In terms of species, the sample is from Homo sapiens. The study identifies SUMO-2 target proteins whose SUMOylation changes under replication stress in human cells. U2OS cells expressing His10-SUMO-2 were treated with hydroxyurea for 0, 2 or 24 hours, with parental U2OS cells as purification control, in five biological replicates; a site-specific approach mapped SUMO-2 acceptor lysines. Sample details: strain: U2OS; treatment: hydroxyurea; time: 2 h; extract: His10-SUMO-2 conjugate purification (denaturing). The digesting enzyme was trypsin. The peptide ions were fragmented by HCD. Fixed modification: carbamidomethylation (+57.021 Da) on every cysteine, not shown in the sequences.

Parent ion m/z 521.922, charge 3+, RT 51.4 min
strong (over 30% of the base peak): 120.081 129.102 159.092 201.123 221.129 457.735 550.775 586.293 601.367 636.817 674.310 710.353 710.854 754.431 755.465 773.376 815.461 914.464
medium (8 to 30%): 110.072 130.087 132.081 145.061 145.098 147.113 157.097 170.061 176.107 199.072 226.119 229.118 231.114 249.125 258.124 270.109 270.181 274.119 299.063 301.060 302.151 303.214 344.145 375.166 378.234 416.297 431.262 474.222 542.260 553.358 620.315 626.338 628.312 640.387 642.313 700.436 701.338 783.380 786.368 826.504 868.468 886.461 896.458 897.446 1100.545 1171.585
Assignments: immonium H at 110.07, immonium F at 120.08, y1-18 at 129.10, y1-17 at 130.09, b1 at 145.06, y1 at 147.11, immonium W at 159.09, internal FT-28 at 221.13, internal FT-18 at 231.11, internal FT at 249.13, internal AW at 258.12, b2-18 at 274.12, y2 at 303.21, b3-18 at 375.17, y3 at 416.30, y7^2 at 457.74, y8-17^2 at 542.26, y8^2 at 550.78, y4 at 553.36, y9^2 at 586.29, y10^2 at 636.82, y5 at 640.39, y11^2 at 710.35, y11^2 M+1 at 710.85, y6 at 754.43, y7-18 at 896.46, y7 at 914.46, y8 at 1100.55, y9 at 1171.59
Peptide: (carb)-TFTAWCNSHLRK
Assignment confidence: near certain
Intensity explained: 58%; Backbone bonds with an ion: 11 of 11